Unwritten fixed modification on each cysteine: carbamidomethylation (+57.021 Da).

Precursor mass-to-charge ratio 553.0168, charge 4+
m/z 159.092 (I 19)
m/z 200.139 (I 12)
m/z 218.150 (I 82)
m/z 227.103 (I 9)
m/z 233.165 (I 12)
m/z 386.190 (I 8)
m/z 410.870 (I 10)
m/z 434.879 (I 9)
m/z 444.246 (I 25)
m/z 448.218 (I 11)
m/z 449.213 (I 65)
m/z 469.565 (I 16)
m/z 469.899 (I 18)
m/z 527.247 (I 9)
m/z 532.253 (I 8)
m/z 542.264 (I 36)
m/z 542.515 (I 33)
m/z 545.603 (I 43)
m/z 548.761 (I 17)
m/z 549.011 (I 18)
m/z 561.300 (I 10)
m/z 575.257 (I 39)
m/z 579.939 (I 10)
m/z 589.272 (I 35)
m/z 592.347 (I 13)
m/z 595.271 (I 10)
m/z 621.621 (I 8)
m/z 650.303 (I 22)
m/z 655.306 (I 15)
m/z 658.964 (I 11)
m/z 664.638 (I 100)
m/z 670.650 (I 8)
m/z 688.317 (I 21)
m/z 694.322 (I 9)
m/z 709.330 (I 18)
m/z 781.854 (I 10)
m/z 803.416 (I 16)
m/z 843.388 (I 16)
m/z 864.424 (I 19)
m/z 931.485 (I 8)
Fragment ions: 159.092: imm(W), 200.139: y2-H2O, 218.150: y2, 227.103: int. PE, 410.870: b9+++, 444.246: y4, 449.213: b10+++, 469.565: y11+++, 469.899: y11+++ isotope, 527.247: b12+++, 545.603: y13+++, 548.761: p-NH3++++, 549.011: p-NH3++++ isotope, 575.257: b4, 589.272: b13+++, 621.621: b14+++, 664.638: b15+++, 670.650: y16+++, 688.317: b16+++, 781.854: b12-NH3++, 864.424: y7
Possible peptides: {"[Carbamyl]-RPYDLDRRDDAYWPEAK": "almost certain, 99%"}
PTMs: carbamylation on the N-terminus | Formula: C97H141N29O31 | Explained intensity: 68% | Neutral mass: 2208.038 Da | Order not shown by the fragments: P2-D4, L5-D6, R7-D9, A11-Y12

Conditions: Sample species: Homo sapiens. Conditions of this sample: strain: U2OS; treatment: hydroxyurea; time: 2 h; extract: His10-SUMO-2 conjugate purification (denaturing). Protease: trypsin. Acquired with HCD fragmentation.